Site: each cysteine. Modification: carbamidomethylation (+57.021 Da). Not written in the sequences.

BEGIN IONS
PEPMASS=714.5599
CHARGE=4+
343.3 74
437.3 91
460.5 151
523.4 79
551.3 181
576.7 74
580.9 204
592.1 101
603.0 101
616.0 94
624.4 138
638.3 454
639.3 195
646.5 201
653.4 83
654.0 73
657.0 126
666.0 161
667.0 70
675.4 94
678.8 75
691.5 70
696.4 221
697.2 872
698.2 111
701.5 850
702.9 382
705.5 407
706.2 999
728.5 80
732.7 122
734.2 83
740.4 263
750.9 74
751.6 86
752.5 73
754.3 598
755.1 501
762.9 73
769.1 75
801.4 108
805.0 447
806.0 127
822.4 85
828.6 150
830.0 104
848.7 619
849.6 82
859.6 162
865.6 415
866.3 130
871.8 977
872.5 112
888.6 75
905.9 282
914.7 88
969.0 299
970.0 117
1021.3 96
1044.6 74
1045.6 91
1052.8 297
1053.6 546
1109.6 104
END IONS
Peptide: NEEKAENDDDSTDSTREPAISNFDR
Match probability: 99%
Modifications: none | Formula: C113H175N35O52 | Explained intensity: 57% | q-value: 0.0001 | Residues whose order the peaks leave open: K4-E6, R16-E17, F23-R25
Annotated peaks: y3 (437.3); y8++ (460.5); b9++ (523.4); y4 (551.3); b10++ (580.9); y10++ (603.0); b11++ (624.4); y5 (638.3); y5 isotope (639.3); b17+++ (646.5); y11++ (653.4); b12-H2O++ (666.0); b18+++ (678.8); y12++ (697.2); b6 (701.5); b13++ (732.7); b20+++ (740.4); y6 (751.6); y13++ (754.3); b21+++ (769.1); y14++ (805.0); y7 (822.4); y22+++ (828.6); y15++ (848.7); y23+++ (871.8); y16++ (905.9); y24+++ (914.7); b17++ (969.0); y18++ (1021.3); b9 (1045.6); b20++ (1109.6)

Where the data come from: Organism of origin: Magallana gigas. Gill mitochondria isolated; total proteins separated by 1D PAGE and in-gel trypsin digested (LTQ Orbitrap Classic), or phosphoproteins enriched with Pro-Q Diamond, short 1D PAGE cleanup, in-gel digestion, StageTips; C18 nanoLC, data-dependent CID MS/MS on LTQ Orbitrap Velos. Recorded for this sample: material: gill mitochondria; extract: phosphoprotein-enriched mitochondrial proteins. Digestion was done with trypsin. Low-resolution MS/MS; allow 0.5 m/z on fragment masses.